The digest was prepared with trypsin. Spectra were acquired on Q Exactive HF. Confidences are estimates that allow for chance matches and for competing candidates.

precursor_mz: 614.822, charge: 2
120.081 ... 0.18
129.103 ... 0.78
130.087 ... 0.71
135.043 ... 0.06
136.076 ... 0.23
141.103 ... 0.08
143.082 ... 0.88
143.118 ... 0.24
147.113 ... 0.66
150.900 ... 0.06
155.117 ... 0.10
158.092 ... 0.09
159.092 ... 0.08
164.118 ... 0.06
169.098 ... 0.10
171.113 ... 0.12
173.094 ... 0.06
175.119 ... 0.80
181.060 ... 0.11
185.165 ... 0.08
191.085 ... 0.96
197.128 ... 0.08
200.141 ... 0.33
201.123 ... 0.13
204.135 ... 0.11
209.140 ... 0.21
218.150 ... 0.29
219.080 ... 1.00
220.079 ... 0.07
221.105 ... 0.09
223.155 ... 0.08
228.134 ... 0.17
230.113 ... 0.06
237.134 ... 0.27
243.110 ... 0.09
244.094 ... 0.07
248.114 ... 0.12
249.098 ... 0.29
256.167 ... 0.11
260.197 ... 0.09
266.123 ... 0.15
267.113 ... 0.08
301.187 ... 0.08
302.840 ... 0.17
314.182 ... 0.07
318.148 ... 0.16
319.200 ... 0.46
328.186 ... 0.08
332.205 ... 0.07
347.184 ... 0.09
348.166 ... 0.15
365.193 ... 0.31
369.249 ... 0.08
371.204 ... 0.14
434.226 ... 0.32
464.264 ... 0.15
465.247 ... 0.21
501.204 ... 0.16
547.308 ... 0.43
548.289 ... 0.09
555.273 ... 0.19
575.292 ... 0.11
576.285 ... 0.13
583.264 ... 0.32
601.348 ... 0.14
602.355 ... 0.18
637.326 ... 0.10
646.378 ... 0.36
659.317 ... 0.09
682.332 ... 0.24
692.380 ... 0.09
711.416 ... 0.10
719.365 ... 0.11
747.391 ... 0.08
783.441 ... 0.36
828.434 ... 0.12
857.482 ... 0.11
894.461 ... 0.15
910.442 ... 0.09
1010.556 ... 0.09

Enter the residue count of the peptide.
A total of 11 residues.

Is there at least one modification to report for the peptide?
No modification to report.

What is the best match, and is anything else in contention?
1) SMVQHVIDTAK (high, 99%)

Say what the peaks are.
mz,ion
129.103,y1-H2O
130.087,y1-NH3
147.113,y1
173.094,int TA
191.085,a2
200.141,y2-H2O
201.123,y2-NH3
209.140,int HV-CO
218.150,y2
219.080,b2
228.134,int VQ
237.134,int HV
266.123,int QH
301.187,y3-H2O
318.148,b3
319.200,y3
328.186,int VID
365.193,int VQH
434.226,y4
464.264,int VQHV
465.247,int HVID
547.308,y5
555.273,a5
583.264,b5
646.378,y6
682.332,b6
783.441,y7
894.461,y8-NH3
910.442,b8
1010.556,y9

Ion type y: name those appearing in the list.
y1, y2, y3, y4, y5, y6, y7 and y9.